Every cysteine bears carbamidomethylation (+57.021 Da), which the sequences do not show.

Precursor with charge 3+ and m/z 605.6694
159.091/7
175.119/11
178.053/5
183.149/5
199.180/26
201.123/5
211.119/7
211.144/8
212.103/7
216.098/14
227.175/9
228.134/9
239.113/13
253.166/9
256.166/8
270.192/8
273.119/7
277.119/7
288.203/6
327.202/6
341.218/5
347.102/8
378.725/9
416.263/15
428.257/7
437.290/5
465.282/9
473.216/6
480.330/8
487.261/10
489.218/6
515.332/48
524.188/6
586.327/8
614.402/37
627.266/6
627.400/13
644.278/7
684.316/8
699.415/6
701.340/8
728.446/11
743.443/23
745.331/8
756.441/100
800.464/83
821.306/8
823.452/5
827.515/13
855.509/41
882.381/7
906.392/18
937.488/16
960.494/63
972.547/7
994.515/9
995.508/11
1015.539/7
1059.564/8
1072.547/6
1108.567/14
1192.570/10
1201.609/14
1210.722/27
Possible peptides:
  LRPLFEVCGEVVQIR (0.99)
Mods: only the fixed ones
Monoisotopic mass: 1813.9873 Da
Mass error: -0.5 ppm
Measured neutral mass: 1813.986 Da
Order not shown by the fragments: L1-R2, P3-L4
Matched peaks:
159.091/7 = ?
175.119/11 = y1
178.053/5 = ?
183.149/5 = internal PL-28
199.180/26 = ?
201.123/5 = ?
211.119/7 = ?
211.144/8 = internal PL
212.103/7 = ?
216.098/14 = ?
227.175/9 = ?
228.134/9 = internal VQ
239.113/13 = ?
253.166/9 = b2-17
256.166/8 = ?
270.192/8 = b2
273.119/7 = ?
277.119/7 = internal FE
288.203/6 = y2
327.202/6 = internal VVQ
341.218/5 = internal VQI
347.102/8 = internal CGE
378.725/9 = b6^2
416.263/15 = y3
428.257/7 = b7^2
437.290/5 = ?
465.282/9 = ?
473.216/6 = ?
480.330/8 = b4
487.261/10 = ?
489.218/6 = ?
515.332/48 = y4
524.188/6 = ?
586.327/8 = internal PLFEV
614.402/37 = y5
627.266/6 = ?
627.400/13 = b5
644.278/7 = ?
684.316/8 = ?
699.415/6 = ?
701.340/8 = ?
728.446/11 = a6
743.443/23 = y6
745.331/8 = ?
756.441/100 = b6
800.464/83 = y7
821.306/8 = ?
823.452/5 = ?
827.515/13 = a7
855.509/41 = b7
882.381/7 = ?
906.392/18 = ?
937.488/16 = ?
960.494/63 = y8
972.547/7 = ?
994.515/9 = ?
995.508/11 = ?
1015.539/7 = b8
1059.564/8 = y9
1072.547/6 = ?
1108.567/14 = ?
1192.570/10 = ?
1201.609/14 = b10
1210.722/27 = ?

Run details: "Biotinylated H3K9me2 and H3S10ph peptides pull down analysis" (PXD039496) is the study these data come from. This one is from Mus musculus. Mouse spermatogonial stem cells were differentiated in vitro for 48 h by co-culture with testicular somatic cells, and lysates were used for pull-down with biotinylated histone H3 peptides. Unmodified H3, H3K9me2 and H3S10ph peptide baits (three replicates each) were compared to identify modification-specific binding proteins. Sample conditions: strain: EGFP-SSC cell line; material: spermatogonial stem cell lysate; treatment: H3S10ph peptide bait; time: 48 h differentiation co-culture; extract: biotin-streptavidin peptide pull-down, on-bead digest. Proteins were proteolysed with trypsin. The measurements were made on Orbitrap Fusion Lumos. Peaks come from MaxQuant's processed lists, in which most multiply charged fragments are given as 1+.